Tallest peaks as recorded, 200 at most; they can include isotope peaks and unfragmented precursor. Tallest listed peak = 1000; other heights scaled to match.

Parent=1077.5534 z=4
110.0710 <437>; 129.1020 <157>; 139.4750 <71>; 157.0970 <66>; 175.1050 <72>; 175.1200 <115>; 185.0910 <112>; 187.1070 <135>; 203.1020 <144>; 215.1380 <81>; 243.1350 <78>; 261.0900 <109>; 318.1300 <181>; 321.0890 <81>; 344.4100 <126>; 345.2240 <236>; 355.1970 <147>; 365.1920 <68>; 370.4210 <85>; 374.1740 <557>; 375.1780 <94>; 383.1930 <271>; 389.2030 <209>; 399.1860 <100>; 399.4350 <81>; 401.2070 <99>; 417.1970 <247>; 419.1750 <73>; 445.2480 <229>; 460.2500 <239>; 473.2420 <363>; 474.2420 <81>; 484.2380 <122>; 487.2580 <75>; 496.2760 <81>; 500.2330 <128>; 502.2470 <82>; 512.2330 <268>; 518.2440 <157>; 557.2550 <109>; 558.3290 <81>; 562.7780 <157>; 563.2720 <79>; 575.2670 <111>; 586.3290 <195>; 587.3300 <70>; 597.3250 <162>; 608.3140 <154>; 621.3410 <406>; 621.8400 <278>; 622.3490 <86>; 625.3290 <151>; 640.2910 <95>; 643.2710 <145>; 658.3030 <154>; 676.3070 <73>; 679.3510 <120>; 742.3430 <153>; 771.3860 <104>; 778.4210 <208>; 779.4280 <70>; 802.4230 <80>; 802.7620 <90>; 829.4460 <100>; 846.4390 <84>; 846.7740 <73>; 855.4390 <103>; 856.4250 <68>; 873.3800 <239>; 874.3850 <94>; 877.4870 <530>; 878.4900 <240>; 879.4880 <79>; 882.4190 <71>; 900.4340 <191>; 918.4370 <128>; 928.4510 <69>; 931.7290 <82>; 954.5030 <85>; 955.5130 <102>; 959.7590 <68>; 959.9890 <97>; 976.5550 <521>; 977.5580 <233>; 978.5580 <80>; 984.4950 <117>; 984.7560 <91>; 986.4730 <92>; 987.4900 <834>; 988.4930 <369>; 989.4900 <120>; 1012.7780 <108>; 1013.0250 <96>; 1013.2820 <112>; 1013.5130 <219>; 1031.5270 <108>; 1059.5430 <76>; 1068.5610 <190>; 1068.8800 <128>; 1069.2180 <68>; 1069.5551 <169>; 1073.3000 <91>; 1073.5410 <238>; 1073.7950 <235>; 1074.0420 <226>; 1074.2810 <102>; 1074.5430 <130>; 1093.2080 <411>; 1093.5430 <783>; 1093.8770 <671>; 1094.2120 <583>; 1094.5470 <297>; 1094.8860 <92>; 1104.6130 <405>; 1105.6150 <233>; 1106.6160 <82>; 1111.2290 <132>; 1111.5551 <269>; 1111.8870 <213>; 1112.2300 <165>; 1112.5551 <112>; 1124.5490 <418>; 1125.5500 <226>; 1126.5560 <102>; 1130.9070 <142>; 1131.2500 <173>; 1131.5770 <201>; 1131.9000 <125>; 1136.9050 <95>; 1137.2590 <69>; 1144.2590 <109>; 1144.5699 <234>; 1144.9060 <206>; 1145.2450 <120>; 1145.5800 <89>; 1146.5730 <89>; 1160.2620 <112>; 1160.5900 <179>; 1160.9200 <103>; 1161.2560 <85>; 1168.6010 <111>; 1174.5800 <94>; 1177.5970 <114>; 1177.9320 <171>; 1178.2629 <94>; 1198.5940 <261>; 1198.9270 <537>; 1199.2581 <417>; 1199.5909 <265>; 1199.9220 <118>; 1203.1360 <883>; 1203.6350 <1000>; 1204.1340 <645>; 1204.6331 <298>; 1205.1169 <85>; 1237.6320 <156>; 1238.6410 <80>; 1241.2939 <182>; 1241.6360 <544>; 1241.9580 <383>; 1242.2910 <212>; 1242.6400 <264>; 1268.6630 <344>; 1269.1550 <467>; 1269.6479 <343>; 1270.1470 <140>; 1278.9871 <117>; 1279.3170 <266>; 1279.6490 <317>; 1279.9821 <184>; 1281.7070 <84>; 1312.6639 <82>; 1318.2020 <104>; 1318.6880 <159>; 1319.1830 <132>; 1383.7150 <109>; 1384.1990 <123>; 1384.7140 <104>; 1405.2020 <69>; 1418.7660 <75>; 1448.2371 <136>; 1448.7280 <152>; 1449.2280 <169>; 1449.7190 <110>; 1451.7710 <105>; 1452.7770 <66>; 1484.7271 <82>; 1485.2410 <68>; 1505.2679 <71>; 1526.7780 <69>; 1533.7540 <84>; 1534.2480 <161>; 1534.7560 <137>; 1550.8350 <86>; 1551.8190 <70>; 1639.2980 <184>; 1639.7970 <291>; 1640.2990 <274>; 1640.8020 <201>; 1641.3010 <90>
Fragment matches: Imm-H (110.0710), y1 (175.1200), b2 (261.0900), SET internal (318.1300), VHQ internal (365.1920), b3 (374.1740), b3 iso1 (375.1780), TVSE internal (417.1970), SETT internal (419.1750), y5 (445.2480), b4 (473.2420), b4 iso1 (474.2420), a5 (558.3290), b5 (586.3290), b5 iso1 (587.3300), y6 (608.3140), y12^2 (621.3410), y12^2 iso1 (621.8400), y7 (679.3510), y8 (778.4210), y8 iso1 (779.4280), b7 (829.4460), y9 (877.4870), y9 iso1 (878.4900), y9 iso2 (879.4880), b25^3 (928.4510), y10 (976.5550), y10 iso1 (977.5580), y10 iso2 (978.5580), parent-NH3^4 (1073.3000), y11 (1104.6130), y11 iso1 (1105.6150), y11 iso2 (1106.6160), b30^3 (1111.2290), b30^3 iso1 (1111.5551), b30^3 iso2 (1111.8870), b30^3 iso3 (1112.2300), b31^3 (1144.2590), y33^3 (1160.2620), y33^3 iso1 (1160.5900), y33^3 iso2 (1160.9200), y33^3 iso3 (1161.2560), b11-H2O (1168.6010), y34^3 (1198.5940), y34^3 iso1 (1198.9270), y34^3 iso2 (1199.2581), y34^3 iso3 (1199.5909), y23-NH3^2 (1237.6320), y35^3 (1241.2939), y35^3 iso1 (1241.6360), y36^3 (1278.9871), y36^3 iso1 (1279.3170), y36^3 iso2 (1279.6490), y36^3 iso3 (1279.9821), b13-NH3 (1383.7150), b13-NH3 iso1 (1384.7140)
Candidates, best first: {"MELVLKDAQSALTVSETTFGRDFNEALVHQVVVAYAAGAR": "high"}
Mods: none | Theoretical neutral mass: 4306.2056 Da | Precursor error: -4.9 ppm | Bond coverage: 16 of 39 | Protein match: Large ribosomal subunit protein uL4 (rplD, P60725) | Protein positions: 1-40

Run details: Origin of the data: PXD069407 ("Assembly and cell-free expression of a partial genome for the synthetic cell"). A multicistronic plasmid carrying several genes relevant to a synthetic cell, forming a partial minimal genome, was expressed in the recombinant PURE cell-free system. The sample: material: cell-free expression reaction (PURE system); time: 16 h at 37 °C; extract: tryptic digest. Proteolytic enzyme: trypsin. Source instrument: Q Exactive.